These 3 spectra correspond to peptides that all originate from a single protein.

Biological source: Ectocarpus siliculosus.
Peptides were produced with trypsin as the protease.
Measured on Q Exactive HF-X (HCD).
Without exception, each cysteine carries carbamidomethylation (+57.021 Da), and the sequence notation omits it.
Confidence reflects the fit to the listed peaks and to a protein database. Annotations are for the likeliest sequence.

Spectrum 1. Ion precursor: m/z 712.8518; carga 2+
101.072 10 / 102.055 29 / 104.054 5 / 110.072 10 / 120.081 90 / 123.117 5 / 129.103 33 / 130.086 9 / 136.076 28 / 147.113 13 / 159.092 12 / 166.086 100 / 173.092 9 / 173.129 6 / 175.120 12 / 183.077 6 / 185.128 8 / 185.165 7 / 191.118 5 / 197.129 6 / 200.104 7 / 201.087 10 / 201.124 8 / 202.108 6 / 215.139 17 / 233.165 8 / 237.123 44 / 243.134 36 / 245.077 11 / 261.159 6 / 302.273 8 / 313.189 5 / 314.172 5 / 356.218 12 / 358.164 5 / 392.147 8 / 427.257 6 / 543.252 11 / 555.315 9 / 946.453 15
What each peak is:
| m/z | ion |
|---|---|
| 101.072 | imm. Q |
| 102.055 | imm. E |
| 120.081 | imm. F |
| 166.086 | y1 |
| 173.092 | internal EA-CO |
| 183.077 | internal EA-H2O |
| 185.128 | internal LA |
| 200.104 | internal AQ |
| 201.087 | internal EA |
| 215.139 | a2 |
| 237.123 | y2 |
| 243.134 | b2 |
| 245.077 | internal DE |
| 313.189 | internal LAQ |
| 314.172 | internal ELA |
| 356.218 | b3 |
| 358.164 | internal DEL |
| 392.147 | internal FDE |
| 427.257 | b4 |
| 555.315 | b5 |
| 946.453 | b8 |
Top candidate: LELAQFDELEAF
Confidence in the match: very high, 99%

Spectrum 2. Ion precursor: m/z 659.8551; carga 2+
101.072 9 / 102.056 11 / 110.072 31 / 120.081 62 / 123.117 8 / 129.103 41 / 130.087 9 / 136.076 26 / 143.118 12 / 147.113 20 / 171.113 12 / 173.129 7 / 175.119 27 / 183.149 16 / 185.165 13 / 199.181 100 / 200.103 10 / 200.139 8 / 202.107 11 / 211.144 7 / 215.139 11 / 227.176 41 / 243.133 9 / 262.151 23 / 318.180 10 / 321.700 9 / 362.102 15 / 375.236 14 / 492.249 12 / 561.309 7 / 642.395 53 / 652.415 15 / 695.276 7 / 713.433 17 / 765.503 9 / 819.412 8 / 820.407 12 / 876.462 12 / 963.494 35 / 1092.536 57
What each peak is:
| m/z | ion |
|---|---|
| 102.056 | imm. E |
| 143.118 | internal GI-CO |
| 171.113 | internal GI |
| 175.119 | y1 |
| 199.181 | a2 |
| 215.139 | internal IE-CO |
| 227.176 | b2 |
| 243.133 | internal IE |
| 262.151 | y2 |
| 321.700 | y6 2+ |
| 375.236 | y3 |
| 642.395 | y6 |
| 713.433 | y7 |
| 876.462 | y8 |
| 963.494 | y9 |
| 1092.536 | y10 |
Top candidate: LIESM[Dioxidation]APGIISR
Confidence in the match: high, 90%

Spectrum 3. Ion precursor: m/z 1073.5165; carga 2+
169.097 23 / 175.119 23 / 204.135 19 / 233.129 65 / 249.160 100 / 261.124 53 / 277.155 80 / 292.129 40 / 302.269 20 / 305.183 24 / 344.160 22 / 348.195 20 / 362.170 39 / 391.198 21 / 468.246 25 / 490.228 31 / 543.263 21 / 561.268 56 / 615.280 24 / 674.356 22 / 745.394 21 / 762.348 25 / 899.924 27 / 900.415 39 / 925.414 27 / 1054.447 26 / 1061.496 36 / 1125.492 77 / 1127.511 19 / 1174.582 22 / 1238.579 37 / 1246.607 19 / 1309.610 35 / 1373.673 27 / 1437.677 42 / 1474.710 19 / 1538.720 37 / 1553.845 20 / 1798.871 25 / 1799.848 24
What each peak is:
| m/z | ion |
|---|---|
| 169.097 | internal AP |
| 204.135 | y2 |
| 233.129 | internal PY-CO |
| 249.160 | a2 |
| 261.124 | internal PY |
| 277.155 | b2 |
| 305.183 | y3 |
| 344.160 | internal PYT-H2O |
| 348.195 | b3 |
| 362.170 | internal PYT |
| 468.246 | y4 |
| 490.228 | internal PYTGA |
| 561.268 | internal PYTGAA |
| 615.280 | y5 |
| 762.348 | y6 |
| 899.924 | y16 2+ |
| 925.414 | y7 |
| 1054.447 | y8 |
| 1061.496 | y9-CH4SO |
| 1125.492 | y9 |
| 1174.582 | y10-CH4SO |
| 1238.579 | y10 |
| 1309.610 | y11 |
| 1373.673 | y13-CH4SO |
| 1437.677 | y13 |
| 1538.720 | y14 |
Top candidate: YIAPYTGAAIAEYFM[Oxidation]YTGK
Confidence in the match: very high, 99%

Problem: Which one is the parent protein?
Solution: ATP synthase subunit alpha, chloroplastic (atpA, D1J797).

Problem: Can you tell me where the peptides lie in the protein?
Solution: LIESMAPGIISR (127-138), YIAPYTGAAIAEYFMYTGK (235-253), LELAQFDELEAF (383-394).

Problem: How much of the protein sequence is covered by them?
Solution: 43 of its 501 residues (9%).